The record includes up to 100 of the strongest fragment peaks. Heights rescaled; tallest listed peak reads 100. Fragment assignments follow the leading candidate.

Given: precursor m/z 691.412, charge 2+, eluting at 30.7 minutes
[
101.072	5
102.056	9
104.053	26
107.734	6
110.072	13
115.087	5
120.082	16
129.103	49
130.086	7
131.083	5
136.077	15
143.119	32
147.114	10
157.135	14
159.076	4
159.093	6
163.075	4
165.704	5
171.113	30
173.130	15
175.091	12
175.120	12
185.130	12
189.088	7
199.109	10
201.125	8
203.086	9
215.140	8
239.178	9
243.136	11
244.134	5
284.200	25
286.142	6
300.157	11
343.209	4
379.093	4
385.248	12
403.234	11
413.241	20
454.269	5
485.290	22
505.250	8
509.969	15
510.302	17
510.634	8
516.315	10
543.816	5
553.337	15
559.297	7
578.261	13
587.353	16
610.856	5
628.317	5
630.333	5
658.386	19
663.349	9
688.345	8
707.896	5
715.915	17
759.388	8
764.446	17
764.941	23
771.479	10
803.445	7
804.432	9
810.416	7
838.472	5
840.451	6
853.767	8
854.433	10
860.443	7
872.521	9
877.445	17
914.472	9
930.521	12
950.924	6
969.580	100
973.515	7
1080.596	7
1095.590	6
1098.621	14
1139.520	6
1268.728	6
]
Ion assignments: 147.114 y1 +K; 403.234 y4 +QAG; 516.315 y5 +L; 587.353 y6 +A; 658.386 y7 +A; 771.479 y8 +L; 872.521 y9 +T; 969.580 y10 +P; 485.290 y10(2+); 1098.621 y11 +E; 1268.728 y13 +GL; 171.113 b2 +IG; 284.200 b3 +L; 413.241 b4 +E; 510.302 b5 +P; 129.103 y1-H2O; 130.086 y1-NH3; 1080.596 y11-H2O; 143.119 a2; 385.248 a4; 300.157 int GLE; 454.269 int PTLAA; 101.072 immonium Q; 102.056 immonium E
Ranked matches: {"IGLEPTLAALQAGK": 0.99}
Modified residues: none
Calculated monoisotopic mass: 1380.7977 Da
Matched intensity: 46%
Bonds covered: 11 of 13
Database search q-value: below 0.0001

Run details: Sample species: Acididesulfobacillus acetoxydans. The sample: strain: DSM 29876; material: cells; medium: anoxic basal medium with glycerol and yeast extract; time: mid-exponential phase; treatment: sulfate as electron acceptor (20 mM sulfate). The proteins were cleaved with trypsin. Spectra from Orbitrap Exploris 480, fragmentation method HCD.